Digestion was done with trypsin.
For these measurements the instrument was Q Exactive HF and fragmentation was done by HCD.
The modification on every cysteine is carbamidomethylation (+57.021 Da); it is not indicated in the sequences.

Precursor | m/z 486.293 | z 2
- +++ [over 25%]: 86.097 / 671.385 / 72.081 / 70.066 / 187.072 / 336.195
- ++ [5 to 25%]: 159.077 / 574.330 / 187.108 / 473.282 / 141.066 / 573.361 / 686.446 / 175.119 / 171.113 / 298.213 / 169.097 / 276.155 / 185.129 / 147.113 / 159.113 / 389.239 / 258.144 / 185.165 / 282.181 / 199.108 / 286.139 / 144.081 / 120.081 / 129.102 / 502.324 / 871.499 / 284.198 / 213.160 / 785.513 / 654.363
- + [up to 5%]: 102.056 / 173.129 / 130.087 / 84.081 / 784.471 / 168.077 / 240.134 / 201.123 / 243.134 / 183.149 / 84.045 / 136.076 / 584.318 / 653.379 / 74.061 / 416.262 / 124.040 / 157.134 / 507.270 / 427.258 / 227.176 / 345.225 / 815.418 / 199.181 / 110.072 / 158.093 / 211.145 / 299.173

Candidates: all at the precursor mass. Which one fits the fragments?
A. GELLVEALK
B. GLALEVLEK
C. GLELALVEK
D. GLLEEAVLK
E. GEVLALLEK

Answer: E

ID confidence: 99%
Peak identities:
86.097  immonium L/I
72.081  immonium V
187.072  b2
159.077  a2
573.361  y5
686.446  y6
298.213  internal LAL
276.155  y2
185.129  internal LA
147.113  y1
389.239  y3
258.144  a3
185.165  internal VL-CO
286.139  b3
129.102  y1-H2O
502.324  y4
284.198  internal VLA
213.160  internal VL
785.513  y7
102.056  immonium E
130.087  y1-NH3
84.081  immonium K-NH3
243.134  internal LE
84.045  immonium E-H2O
157.134  internal LA-CO
427.258  internal ALLE
227.176  internal LL
199.181  internal LL-CO